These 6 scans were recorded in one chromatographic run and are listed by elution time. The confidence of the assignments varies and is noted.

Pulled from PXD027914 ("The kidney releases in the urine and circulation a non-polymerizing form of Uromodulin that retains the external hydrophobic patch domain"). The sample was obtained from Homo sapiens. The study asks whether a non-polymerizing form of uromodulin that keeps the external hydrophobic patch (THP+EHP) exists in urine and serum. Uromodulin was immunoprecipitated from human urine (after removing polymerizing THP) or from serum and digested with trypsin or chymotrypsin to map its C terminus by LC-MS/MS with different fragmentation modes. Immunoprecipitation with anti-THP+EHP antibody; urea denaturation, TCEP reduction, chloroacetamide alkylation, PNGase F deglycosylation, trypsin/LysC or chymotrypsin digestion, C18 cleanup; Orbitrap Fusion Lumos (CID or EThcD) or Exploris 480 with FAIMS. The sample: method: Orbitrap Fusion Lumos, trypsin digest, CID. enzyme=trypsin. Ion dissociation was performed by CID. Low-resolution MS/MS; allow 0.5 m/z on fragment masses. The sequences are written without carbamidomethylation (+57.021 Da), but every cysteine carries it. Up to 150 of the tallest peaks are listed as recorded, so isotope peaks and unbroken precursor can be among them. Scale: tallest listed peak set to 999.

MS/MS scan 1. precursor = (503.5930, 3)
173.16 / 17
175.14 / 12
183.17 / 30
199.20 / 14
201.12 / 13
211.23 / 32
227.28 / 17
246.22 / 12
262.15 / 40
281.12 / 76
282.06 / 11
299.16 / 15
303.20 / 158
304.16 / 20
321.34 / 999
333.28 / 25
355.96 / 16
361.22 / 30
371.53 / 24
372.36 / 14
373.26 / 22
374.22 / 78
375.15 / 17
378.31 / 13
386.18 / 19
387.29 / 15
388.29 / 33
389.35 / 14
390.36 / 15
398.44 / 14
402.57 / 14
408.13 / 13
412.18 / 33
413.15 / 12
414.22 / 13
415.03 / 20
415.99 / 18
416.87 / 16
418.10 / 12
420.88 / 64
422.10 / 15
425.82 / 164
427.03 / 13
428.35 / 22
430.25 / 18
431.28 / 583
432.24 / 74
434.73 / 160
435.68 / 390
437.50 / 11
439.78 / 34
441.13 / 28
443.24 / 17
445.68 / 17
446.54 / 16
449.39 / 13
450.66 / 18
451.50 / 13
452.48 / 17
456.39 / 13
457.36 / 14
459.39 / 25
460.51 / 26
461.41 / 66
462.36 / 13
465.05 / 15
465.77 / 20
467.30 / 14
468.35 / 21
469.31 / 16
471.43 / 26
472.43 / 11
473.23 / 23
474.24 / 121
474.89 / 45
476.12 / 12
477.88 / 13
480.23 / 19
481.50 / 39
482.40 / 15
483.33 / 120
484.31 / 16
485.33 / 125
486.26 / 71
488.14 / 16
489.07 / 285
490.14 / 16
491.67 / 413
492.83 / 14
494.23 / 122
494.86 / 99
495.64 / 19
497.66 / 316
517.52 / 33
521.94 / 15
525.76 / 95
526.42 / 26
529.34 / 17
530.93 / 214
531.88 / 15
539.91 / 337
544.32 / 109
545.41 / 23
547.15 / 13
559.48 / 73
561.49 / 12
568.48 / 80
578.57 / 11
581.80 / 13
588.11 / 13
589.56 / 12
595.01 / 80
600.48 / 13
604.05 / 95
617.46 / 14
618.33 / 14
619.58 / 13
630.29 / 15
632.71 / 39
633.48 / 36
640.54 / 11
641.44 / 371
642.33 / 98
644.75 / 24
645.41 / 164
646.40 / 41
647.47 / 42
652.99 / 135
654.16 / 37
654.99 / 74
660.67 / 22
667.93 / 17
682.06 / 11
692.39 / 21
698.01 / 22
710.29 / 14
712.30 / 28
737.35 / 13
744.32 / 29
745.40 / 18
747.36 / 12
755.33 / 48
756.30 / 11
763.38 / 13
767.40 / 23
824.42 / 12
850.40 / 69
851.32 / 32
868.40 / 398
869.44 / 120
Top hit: LLCHADGTPLGAGAR, probability 0.99
Error: +0.4 ppm
Explained intensity: 52%
Peaks accounted for:
m/z 321.34: y7++
m/z 431.28: y5
m/z 868.40: b8
m/z 641.44: y7
m/z 539.91: b10++
m/z 497.66: p-H2O+++
m/z 530.93: b10-H2O++
m/z 425.82: b8-H2O++
m/z 434.73: b8++
m/z 303.20: y3
m/z 474.24: b9-H2O++
m/z 483.33: b9++
m/z 869.44: b8 M+1
m/z 544.32: y6
m/z 642.33: y7 M+1
m/z 604.05: b12++
m/z 568.48: b11++
m/z 374.22: y4
m/z 432.24: y5 M+1
m/z 850.40: b8-H2O
m/z 851.32: b8-H2O M+1
m/z 545.41: y6 M+1
m/z 767.40: b7
m/z 375.15: y4 M+1

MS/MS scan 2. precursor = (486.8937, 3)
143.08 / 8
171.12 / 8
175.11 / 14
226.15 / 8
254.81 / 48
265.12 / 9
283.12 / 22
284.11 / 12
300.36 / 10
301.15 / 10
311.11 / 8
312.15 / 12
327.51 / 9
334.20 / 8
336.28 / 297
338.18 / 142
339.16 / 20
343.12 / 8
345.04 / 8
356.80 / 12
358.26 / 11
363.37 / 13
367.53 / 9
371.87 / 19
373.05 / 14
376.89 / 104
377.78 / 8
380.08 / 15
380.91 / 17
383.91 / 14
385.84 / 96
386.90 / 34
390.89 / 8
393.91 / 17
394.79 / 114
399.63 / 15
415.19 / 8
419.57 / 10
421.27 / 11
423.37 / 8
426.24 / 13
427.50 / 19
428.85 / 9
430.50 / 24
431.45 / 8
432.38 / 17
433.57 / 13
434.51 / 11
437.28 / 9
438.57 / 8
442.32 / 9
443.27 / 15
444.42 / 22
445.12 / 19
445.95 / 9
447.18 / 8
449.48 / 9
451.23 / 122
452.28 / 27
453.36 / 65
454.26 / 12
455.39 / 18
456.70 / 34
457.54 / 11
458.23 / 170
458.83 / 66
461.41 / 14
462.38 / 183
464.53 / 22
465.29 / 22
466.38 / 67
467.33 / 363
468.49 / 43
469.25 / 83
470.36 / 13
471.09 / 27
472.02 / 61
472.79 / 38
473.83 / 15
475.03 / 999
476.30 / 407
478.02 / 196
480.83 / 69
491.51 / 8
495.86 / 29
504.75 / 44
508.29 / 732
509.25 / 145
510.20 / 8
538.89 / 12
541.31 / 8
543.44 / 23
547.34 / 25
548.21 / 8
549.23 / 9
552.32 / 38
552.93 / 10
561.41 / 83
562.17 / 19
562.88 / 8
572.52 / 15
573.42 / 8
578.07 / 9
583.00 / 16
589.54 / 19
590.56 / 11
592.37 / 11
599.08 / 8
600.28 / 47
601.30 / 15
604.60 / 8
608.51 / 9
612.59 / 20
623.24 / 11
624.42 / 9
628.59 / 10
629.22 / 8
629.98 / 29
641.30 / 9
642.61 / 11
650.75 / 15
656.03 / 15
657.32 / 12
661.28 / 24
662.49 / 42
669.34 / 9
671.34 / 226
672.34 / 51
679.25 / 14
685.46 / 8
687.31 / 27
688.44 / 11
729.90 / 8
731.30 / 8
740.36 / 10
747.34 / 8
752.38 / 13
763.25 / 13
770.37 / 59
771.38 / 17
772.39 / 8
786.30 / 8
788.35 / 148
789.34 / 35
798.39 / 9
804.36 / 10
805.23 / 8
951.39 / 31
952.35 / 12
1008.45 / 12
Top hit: FDHAESTYGLYR, probability 0.99
Error: +1.2 ppm
Explained intensity: 48%
Peaks accounted for:
m/z 508.29: y4
m/z 476.30: b8++
m/z 467.33: b8-H2O++
m/z 336.28: y5++
m/z 671.34: y5
m/z 788.35: b7
m/z 509.25: y4 M+1
m/z 338.18: y2
m/z 451.23: y3
m/z 394.79: b7++
m/z 385.84: b7-H2O++
m/z 561.41: b10++
m/z 770.37: b7-H2O
m/z 672.34: y5 M+1
m/z 254.81: y4++
m/z 600.28: b5
m/z 504.75: b9++
m/z 552.32: b10-H2O++
m/z 789.34: b7 M+1
m/z 951.39: b8
m/z 687.31: b6
m/z 471.09: b4
m/z 452.28: y3 M+1
m/z 771.38: b7-H2O M+1
m/z 601.30: b5 M+1
m/z 952.35: b8 M+1
m/z 688.44: b6 M+1

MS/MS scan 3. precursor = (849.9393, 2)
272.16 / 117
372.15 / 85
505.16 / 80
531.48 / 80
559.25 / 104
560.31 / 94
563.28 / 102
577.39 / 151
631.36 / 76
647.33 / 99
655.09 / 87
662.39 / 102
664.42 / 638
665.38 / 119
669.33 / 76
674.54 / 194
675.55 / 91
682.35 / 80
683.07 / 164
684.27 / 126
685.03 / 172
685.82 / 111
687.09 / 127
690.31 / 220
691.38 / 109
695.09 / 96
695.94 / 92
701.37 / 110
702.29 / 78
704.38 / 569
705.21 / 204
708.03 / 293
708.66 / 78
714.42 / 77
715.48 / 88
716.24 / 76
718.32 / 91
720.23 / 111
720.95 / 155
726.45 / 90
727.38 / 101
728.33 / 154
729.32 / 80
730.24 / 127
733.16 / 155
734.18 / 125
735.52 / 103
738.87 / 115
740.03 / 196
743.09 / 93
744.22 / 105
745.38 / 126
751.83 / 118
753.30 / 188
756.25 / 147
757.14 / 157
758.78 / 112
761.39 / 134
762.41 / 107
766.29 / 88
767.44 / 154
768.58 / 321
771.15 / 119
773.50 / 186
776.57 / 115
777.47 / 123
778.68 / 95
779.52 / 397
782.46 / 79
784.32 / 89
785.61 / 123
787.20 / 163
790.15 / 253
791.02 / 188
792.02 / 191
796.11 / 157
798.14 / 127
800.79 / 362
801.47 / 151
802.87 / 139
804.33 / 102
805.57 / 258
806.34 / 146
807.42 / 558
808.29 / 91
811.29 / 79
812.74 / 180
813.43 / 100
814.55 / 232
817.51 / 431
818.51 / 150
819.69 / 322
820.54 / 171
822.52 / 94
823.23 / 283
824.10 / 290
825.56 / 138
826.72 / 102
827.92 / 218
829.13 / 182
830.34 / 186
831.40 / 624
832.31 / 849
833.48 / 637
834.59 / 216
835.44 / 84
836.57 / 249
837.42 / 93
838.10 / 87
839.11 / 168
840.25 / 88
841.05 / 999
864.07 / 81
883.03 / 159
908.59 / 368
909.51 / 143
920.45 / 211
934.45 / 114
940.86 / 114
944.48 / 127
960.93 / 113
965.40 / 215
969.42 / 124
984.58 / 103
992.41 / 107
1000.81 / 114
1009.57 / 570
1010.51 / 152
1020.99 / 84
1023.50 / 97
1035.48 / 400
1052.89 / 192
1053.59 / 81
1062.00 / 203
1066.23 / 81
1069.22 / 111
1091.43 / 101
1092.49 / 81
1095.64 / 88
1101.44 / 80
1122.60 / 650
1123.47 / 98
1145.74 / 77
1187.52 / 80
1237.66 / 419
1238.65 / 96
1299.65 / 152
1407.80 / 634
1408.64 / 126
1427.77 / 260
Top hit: YKGLN(deam)LTEDTYKPR, probability 0.99
Error: +0.9 ppm
Explained intensity: 30%
Peaks accounted for:
m/z 841.05: p-H2O++
m/z 1122.60: y9
m/z 664.42: y5
m/z 1407.80: y12
m/z 1009.57: y8
m/z 704.38: y12++
m/z 1237.66: y10
m/z 1035.48: b9
m/z 779.52: y6
m/z 908.59: y7
m/z 768.58: y13++
m/z 1427.77: b12
m/z 920.45: b8
m/z 773.50: b7-H2O
m/z 1010.51: y8 M+1
m/z 1299.65: b11
m/z 577.39: b5
m/z 909.51: y7 M+1
m/z 1408.64: y12 M+1
m/z 665.38: y5 M+1
m/z 272.16: y2
m/z 559.25: b5-H2O
m/z 1123.47: y9 M+1
m/z 1238.65: y10 M+1
m/z 505.16: y8++
m/z 714.42: b12++

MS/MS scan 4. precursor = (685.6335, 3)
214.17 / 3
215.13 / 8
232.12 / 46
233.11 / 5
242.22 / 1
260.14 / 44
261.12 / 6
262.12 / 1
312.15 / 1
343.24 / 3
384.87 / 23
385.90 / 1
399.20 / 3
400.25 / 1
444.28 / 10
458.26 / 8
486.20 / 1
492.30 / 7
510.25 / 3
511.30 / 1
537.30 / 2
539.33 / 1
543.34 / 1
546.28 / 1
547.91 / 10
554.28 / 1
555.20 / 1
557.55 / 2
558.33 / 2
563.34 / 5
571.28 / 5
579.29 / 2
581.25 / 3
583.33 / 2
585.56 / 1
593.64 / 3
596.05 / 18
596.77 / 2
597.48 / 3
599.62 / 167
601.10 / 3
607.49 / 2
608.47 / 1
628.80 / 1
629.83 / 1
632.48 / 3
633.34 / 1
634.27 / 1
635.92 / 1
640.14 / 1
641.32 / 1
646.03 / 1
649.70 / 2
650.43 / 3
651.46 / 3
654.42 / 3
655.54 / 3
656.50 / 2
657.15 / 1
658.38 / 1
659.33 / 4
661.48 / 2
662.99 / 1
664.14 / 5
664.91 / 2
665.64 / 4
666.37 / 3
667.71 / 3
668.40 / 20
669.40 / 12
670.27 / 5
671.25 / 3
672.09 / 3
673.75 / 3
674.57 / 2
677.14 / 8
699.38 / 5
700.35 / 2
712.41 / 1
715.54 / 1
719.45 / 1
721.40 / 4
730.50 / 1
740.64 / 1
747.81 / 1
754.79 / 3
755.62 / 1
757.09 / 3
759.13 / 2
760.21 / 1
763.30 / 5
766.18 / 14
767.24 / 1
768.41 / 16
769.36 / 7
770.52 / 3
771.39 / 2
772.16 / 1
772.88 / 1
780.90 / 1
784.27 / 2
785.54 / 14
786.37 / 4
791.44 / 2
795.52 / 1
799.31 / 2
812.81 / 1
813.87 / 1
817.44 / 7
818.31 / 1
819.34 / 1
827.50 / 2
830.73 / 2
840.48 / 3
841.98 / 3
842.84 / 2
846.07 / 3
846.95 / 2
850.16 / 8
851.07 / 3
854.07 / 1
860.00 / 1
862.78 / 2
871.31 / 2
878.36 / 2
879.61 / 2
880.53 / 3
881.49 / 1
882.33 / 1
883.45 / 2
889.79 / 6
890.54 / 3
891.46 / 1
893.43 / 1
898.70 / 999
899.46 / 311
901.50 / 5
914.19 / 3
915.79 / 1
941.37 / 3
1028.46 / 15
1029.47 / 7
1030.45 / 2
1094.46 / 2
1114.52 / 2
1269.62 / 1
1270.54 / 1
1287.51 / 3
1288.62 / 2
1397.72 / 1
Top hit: CVPEGDALVCADPCQAHR, probability 0.60
Peaks accounted for:
m/z 898.70: y16++
m/z 599.62: y16+++
m/z 232.12: a2
m/z 260.14: b2
m/z 384.87: y6++

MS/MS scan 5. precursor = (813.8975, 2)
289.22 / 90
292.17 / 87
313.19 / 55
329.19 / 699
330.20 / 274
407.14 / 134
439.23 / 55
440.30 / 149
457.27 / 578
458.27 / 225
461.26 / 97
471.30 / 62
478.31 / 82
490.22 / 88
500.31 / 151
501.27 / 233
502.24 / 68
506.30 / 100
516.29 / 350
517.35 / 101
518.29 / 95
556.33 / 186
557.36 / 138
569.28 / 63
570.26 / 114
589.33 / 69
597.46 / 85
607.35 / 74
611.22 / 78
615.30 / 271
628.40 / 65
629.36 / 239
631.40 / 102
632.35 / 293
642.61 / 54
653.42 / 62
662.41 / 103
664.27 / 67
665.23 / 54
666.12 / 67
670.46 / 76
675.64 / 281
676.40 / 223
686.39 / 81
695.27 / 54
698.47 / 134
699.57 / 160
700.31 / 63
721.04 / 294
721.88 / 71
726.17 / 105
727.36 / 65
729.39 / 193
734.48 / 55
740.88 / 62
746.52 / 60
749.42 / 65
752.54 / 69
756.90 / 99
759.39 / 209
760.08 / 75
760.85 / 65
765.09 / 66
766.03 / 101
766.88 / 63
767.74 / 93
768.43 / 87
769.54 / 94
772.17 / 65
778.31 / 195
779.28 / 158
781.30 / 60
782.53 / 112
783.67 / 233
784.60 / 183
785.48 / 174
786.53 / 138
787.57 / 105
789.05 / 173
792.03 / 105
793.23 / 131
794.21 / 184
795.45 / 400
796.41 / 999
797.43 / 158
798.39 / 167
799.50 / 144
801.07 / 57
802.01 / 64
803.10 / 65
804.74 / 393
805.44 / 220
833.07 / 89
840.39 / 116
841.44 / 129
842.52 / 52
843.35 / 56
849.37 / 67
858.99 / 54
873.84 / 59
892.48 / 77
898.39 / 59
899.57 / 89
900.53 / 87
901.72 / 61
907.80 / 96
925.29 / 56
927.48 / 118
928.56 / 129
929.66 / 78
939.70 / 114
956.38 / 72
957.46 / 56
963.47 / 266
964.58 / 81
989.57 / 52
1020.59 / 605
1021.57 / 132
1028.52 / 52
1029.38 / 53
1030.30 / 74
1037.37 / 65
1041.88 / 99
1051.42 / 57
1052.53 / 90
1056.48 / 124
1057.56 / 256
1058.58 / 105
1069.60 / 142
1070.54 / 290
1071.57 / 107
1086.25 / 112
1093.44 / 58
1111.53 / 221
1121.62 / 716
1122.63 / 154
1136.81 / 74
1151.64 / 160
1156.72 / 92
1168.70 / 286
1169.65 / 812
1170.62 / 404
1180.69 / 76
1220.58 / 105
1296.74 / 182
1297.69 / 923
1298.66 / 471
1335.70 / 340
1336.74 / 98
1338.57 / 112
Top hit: YQN(deam)VTGFSNVNINR, probability 0.98
Error: +0.4 ppm
Explained intensity: 22%
Peaks accounted for:
m/z 1121.62: y10
m/z 1020.59: y9
m/z 804.74: p-H2O++
m/z 516.29: y4
m/z 1335.70: y12
m/z 615.30: y5
m/z 963.47: y8
m/z 1111.53: b10
m/z 729.39: y6
m/z 798.39: y7-H2O
m/z 1122.63: y10 M+1
m/z 407.14: b3
m/z 1021.57: y9 M+1
m/z 1338.57: b12
m/z 1220.58: y11
m/z 517.35: y4 M+1
m/z 506.30: b4
m/z 1336.74: y12 M+1
m/z 289.22: y2
m/z 292.17: b2
m/z 478.31: a4
m/z 964.58: y8 M+1
m/z 607.35: b5
m/z 589.33: b5-H2O
m/z 664.27: b6
m/z 898.39: b8
m/z 1093.44: b10-H2O

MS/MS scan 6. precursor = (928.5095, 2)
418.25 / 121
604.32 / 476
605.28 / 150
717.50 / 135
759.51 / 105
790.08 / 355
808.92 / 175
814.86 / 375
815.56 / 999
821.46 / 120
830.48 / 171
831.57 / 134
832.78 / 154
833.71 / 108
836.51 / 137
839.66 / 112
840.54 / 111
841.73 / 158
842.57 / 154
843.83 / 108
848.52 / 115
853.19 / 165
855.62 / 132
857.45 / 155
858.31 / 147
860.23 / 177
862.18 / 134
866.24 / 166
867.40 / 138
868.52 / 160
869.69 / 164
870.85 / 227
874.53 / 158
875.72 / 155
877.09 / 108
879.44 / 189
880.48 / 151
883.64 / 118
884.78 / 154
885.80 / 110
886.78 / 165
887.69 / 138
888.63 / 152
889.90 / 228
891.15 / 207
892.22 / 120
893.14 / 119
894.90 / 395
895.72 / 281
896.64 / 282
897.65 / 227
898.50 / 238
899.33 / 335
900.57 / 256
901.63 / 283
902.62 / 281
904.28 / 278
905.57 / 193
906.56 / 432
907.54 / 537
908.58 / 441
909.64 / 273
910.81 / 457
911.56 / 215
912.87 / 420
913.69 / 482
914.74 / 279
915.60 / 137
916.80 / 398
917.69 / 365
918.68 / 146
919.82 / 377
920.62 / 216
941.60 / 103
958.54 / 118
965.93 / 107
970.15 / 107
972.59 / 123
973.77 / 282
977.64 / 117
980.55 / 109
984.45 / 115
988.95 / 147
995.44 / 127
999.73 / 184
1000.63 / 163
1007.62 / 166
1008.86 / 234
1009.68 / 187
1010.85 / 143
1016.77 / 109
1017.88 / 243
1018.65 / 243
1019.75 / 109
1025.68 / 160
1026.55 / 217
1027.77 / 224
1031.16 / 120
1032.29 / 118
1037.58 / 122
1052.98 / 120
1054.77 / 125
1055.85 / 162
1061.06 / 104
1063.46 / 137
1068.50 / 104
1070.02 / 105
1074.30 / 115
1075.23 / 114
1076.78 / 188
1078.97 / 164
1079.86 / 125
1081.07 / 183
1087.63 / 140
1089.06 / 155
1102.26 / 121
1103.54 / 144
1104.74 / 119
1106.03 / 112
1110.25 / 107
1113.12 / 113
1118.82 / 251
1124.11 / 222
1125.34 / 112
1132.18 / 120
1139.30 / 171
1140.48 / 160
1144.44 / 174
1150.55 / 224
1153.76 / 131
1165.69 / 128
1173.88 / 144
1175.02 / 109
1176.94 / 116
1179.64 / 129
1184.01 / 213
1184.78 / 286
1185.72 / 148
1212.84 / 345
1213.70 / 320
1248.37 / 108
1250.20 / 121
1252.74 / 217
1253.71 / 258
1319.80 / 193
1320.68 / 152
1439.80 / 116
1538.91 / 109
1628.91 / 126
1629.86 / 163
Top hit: VQPLVTMEQLLWVSGR, probability 0.45
Peaks accounted for:
m/z 604.32: y5
m/z 919.82: p-H2O++
m/z 814.86: y14++
m/z 898.50: b8
m/z 1026.55: b9
m/z 1252.74: b11
m/z 1319.80: y11
m/z 830.48: y7
m/z 1320.68: y11 M+1
m/z 605.28: y5 M+1
m/z 1087.63: y9
m/z 717.50: y6
m/z 1628.91: y14
m/z 418.25: y4
m/z 958.54: y8